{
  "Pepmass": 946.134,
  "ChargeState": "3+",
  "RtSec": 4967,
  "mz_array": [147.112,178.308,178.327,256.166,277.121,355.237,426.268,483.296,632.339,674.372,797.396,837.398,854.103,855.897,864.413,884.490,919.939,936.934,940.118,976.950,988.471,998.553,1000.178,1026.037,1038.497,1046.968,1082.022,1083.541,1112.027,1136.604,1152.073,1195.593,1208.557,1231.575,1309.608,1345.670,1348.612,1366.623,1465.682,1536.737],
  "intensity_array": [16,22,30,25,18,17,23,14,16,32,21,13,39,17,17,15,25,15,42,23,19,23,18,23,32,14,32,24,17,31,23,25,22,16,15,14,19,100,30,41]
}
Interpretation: FEVASHDFGGIAIDNHQNPLPESTLK
Confidence: fairly confident
Other contenders: none close
PTMs: none; Molecular formula: C126H190N34O41; Matched intensity: 38%; Bonds covered: 12 of 25; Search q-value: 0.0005; Observed mass: 2835.380 Da; Residues whose order the peaks leave open: F1-E2, V3-A4, F8-A12, I13-N15, P19-L20, P21-L25
Labelled peaks: y24^3+ at 854.103, y6 at 674.372, b20^2+ at 1082.022, y22^2+ at 1195.593, b17^2+ at 919.939, y20^2+ at 1083.541, y19^2+ at 1026.037, b18^2+ at 976.950, y21^2+ at 1152.073, y9 at 998.553, b2 at 277.121, b16^2+ at 855.897, internal-GIAI at 355.237, y11^2+ at 632.339, b12 at 1231.575, y1 at 147.112

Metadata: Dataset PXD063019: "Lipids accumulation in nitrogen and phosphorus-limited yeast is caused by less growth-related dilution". The study covers Yarrowia lipolytica and Rhodotorula toruloides. The digestion used trypsin. Fragmentation method: HCD.